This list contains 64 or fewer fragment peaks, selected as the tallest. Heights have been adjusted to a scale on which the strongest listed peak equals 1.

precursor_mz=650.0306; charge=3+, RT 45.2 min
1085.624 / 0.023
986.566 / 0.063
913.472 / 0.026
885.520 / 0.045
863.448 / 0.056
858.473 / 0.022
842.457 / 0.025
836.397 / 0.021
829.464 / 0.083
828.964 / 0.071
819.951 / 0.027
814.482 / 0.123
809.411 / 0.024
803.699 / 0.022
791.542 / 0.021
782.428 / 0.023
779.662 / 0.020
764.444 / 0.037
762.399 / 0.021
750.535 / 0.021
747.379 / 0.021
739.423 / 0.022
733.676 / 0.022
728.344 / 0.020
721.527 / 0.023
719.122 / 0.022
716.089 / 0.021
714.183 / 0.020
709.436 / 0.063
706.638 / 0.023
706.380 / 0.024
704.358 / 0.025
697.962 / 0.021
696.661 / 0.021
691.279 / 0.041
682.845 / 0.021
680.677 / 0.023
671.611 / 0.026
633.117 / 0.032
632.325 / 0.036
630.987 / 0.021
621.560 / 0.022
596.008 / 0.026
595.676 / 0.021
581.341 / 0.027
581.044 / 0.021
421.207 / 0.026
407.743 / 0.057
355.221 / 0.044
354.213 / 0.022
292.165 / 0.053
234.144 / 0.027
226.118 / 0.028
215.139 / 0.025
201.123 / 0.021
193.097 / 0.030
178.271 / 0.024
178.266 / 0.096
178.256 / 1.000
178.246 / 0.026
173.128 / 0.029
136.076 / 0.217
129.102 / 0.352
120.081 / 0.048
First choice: YKELLDTVTAPQKNLKS
Confidence in the match: 99%
PTMs: none
Formula: C87H146N22O28
Matched intensity: 31%
Taxon: Homo sapiens
Precursor neutral mass: 1947.070 Da
Order taken from the database: L4-D6, P11-L15, K16-S17
Peak labels:
136.076	imm Y
234.144	y2+
292.165	b2+
354.213	int PQK
407.743	y7++
421.207	b3+
581.341	int PQKNL
595.676	y16+++
596.008	y16+++ isotope
709.436	int PQKNLK
762.399	b6+
764.444	y14++
814.482	y7+
819.951	y15-H2O++
828.964	y15++
829.464	y15++ isotope
863.448	b7+
885.520	y8+
986.566	y9+
1085.624	y10+

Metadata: The analysed material came from Homo sapiens. Experimental condition: material: brain tumor tissue; clinical group: medulloblastoma; extract: HLA class II immunoprecipitation (Tü39 and L243). No protease step here; the peptides were measured undigested. Measured on Orbitrap Fusion Lumos (HCD).